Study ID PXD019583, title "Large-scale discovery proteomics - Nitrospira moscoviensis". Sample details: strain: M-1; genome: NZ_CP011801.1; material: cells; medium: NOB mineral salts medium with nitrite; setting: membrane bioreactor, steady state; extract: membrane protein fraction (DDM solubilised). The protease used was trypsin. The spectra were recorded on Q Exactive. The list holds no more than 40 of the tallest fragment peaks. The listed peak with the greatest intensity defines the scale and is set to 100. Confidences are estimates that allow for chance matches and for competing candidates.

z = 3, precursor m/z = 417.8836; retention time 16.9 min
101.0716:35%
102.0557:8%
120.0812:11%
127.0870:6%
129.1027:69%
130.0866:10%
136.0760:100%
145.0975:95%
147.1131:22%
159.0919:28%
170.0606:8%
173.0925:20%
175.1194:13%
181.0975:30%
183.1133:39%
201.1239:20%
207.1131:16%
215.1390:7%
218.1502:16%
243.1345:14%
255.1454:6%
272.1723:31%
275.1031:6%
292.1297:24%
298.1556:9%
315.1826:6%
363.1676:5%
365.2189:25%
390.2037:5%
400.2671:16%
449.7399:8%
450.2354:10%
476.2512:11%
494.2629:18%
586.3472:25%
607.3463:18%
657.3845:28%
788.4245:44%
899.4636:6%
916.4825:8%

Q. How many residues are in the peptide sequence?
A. 10 amino acid residues.

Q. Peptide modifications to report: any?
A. Nope.

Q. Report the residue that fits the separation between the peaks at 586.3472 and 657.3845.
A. The separation is 71.0373, consistent with alanine (A) at residue mass 71.0371.

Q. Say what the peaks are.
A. y(1) at 175.12, y(2) at 272.17, y(3) at 400.27, y(4) at 586.35, y(5) at 657.38, y(6) at 788.42, y(7) at 916.48, b(2) at 173.09, y(2)-NH3 at 255.15, y(7)-NH3 at 899.46, y(7)-NH3²⁺ at 450.24, a(2) at 145.10, int YQ at 292.13, int WK at 315.18, int AYQ at 363.17, immonium Q at 101.07, immonium Y at 136.08, immonium W at 159.09

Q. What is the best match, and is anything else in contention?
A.
1) TAYQMAWKPR - confident, 99%

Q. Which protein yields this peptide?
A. Alginate export domain-containing protein (NITMOv2_4425, A0A0K2GIM6), residues 400 to 409.

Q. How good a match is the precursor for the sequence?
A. The theoretical value, m/z 417.8816, yields a relative error of +4.8 ppm.